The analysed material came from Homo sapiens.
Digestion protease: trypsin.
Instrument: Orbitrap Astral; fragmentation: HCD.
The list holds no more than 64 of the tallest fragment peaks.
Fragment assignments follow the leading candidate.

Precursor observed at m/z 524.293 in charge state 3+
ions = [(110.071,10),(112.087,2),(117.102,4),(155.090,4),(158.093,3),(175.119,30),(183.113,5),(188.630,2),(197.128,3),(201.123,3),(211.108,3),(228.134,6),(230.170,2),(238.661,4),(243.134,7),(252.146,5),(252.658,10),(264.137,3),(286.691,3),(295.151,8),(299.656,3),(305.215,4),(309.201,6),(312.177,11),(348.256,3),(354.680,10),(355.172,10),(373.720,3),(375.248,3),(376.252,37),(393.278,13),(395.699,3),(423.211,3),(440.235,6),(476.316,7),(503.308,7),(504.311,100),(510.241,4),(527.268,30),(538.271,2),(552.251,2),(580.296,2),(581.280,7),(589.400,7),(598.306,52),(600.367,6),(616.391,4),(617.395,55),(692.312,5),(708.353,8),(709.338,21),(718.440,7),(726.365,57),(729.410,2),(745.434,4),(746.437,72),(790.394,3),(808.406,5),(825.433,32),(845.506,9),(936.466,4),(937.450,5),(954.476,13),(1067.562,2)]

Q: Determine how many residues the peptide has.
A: Its length is 11 residues.

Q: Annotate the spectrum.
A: immonium H (110.071) | immonium R-17 (112.087) | y1-17 (158.093) | y1 (175.119) | internal-VQ (228.134) | internal-LE (243.134) | y4^2 (264.137) | y2-17 (295.151) | y5^2 (299.656) | whole tag (305.215) | y2 (312.177) | a1 (348.256) | y6-18^2 (354.680) | y6-17^2 (355.172) | b1 (376.252) | y3-17 (423.211) | y3 (440.235) | a2 (476.316) | b2 (504.311) | y4-17 (510.241) | y4 (527.268) | y5-18 (580.296) | y5-17 (581.280) | a3 (589.400) | y5 (598.306) | b3-17 (600.367) | b3 (617.395) | y6-18 (708.353) | y6-17 (709.338) | a4 (718.440) | y6 (726.365) | b4-17 (729.410) | b4 (746.437) | y7-17 (808.406) | y7 (825.433) | b5 (845.506) | y8-18 (936.466) | y8-17 (937.450) | y8 (954.476) | y9 (1067.562)

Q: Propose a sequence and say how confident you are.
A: (tmtpro)-AQLEVQASQHR (0.99)

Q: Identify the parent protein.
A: CAP-Gly domain-containing linker protein 2 (CLIP2, Q9UDT6), residues 705 to 715.

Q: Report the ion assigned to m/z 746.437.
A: m/z 746.437, ion b4, the first 4 residues (AQLE), charge 1+.

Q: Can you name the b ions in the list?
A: b1, b2, b3, b4 and b5.